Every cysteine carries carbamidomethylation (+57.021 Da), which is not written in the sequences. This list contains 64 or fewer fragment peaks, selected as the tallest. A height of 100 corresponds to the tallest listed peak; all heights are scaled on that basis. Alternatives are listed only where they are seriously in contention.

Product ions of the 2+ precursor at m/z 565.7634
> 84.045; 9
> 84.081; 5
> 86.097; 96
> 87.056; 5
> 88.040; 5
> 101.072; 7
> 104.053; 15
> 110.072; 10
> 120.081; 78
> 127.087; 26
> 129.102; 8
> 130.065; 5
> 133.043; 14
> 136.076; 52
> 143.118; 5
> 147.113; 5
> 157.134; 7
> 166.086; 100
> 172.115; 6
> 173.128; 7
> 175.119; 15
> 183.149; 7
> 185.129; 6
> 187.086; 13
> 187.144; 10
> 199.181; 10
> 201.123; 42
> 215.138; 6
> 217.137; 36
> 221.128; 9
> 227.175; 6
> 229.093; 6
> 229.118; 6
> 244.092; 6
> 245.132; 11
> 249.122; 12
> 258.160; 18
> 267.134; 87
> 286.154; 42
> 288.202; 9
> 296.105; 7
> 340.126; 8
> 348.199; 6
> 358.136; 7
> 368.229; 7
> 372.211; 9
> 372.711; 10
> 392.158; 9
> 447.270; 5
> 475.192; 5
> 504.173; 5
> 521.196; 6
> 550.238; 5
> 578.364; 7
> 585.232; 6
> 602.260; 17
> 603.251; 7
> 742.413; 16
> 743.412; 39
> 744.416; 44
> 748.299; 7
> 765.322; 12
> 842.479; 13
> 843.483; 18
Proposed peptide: MIENNYVTF
Assignment confidence: 0.99
Precursor error: +0.8 ppm
Matched intensity: 58%
Protein match: 40S ribosomal protein S21 (GL50803_007082, A8B484)
Location: 52-60
Measured neutral mass: 1129.512 Da
Residues whose order the peaks leave open: M1-I2, E3-N5
Peak labels: {"84.045": "imm(E-H2O)", "86.097": "imm(L/I)", "87.056": "imm(N)", "104.053": "imm(M)", "120.081": "imm(F)", "136.076": "imm(Y)", "166.086": "y(1)", "173.128": "int. VT-CO", "201.123": "int. VT", "217.137": "a(2)", "229.093": "int. NN", "244.092": "int. EN", "245.132": "b(2)", "249.122": "y(2)-H2O", "267.134": "y(2)", "340.126": "int. ENN-H2O", "358.136": "int. ENN", "392.158": "int. NNY", "521.196": "int. ENNY", "585.232": "b(5)-NH3", "602.260": "b(5)", "748.299": "b(6)-NH3", "765.322": "b(6)"}

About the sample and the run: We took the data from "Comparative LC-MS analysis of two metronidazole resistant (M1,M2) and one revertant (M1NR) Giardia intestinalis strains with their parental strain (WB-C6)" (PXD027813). The analysed material came from Giardia lamblia ATCC 50803. Conditions of this sample: material: trophozoite cells; medium: TYI-S-33; strain: WB-C6; genotype: parental, metronidazole sensitive. Proteins were cut into peptides with trypsin. Acquisition: HCD on Q Exactive Plus.